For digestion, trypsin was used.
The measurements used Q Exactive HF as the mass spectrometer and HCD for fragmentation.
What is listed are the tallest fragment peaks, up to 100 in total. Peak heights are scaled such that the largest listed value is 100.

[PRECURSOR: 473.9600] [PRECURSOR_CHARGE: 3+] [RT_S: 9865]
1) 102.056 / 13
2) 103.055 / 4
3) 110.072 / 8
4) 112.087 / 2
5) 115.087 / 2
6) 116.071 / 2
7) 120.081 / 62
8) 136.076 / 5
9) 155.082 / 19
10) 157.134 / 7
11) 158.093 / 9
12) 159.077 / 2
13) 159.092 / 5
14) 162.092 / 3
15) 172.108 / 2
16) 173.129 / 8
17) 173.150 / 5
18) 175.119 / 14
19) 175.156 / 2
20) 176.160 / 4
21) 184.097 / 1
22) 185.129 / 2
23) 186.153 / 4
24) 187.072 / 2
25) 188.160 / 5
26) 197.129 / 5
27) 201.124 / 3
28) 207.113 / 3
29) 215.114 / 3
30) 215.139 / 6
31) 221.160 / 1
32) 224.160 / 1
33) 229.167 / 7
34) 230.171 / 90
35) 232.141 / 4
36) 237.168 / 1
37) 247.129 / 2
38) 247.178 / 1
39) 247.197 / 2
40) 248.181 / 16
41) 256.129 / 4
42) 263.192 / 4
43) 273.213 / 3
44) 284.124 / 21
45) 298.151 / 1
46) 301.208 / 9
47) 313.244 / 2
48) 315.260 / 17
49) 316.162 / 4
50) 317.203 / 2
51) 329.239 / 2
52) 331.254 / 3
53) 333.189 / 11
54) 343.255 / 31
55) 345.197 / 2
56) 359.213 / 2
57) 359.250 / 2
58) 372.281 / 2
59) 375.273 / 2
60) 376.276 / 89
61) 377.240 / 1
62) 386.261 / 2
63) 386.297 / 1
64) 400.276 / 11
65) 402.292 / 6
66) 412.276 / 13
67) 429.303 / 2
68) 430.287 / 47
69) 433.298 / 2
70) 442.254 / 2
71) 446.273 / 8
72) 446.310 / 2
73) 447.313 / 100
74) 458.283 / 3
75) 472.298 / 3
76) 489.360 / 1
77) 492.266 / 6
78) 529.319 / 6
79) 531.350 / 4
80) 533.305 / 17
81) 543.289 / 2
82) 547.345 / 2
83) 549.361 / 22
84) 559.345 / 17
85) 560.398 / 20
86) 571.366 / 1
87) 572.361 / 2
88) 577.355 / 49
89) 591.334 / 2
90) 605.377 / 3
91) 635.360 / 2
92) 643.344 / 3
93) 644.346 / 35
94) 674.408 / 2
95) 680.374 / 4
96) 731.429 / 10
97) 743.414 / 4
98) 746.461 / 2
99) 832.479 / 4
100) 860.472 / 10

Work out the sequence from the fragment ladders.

The neutral mass calculated from the precursor m/z 473.9600 and charge 3+ is 1418.858 Da.

y ladder, read from the C-terminal end, beginning with water plus a proton (19.018):
y1 376.276: +357.258 = K(+229.16)
y2 447.313: +71.037 = A
y3 560.398: +113.085 = L/I
y? 746.461: +186.063 = a mass that would fit W, or A + D, or E + G
From the last y ion to the whole peptide (MH+): 673.40 = a gap (residues unknown)

In the b series, reading runs from the N-terminus and begins at a proton (1.007):
b1 343.255: +342.248 = L/I with the terminal +229.16
b2 430.287: +87.032 = S
b3 577.355: +147.068 = F
b4 674.408: +97.053 = P
b5 731.429: +57.021 = G
b6 860.472: +129.043 = E
MH+ less water exceeds the last b ion by 541.38, corresponding to a gap (residues unknown)

Peptide: (+229.16)-ISFPGELAK(+229.16) | calculated mass: 1418.854 Da. The masses do not tell L from I, so that choice is not read from the ladders.

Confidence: 99%
Fragment ions: 376.28 y1+ +K(+229.16), 447.31 y2+ +A, 224.16 y2++, 560.40 y3+ +L, 746.46 y5+ +GE, 343.26 b1+ +(+229.16)-I, 430.29 b2+ +S, 577.36 b3+ +F, 674.41 b4+ +P, 731.43 b5+ +G, 860.47 b6+ +E, 359.25 y1-NH3+, 429.30 y2-H2O+, 412.28 b2-H2O+, 559.35 b3-H2O+, 315.26 a1+, 402.29 a2+, 549.36 a3+, 832.48 a6+, 155.08 internal-PG, 157.13 internal-LA-CO, 159.08 internal-GE-CO, 185.13 internal-LA, 187.07 internal-GE, 284.12 internal-PGE, 102.06 imm(E), 120.08 imm(F), 230.17 tag ion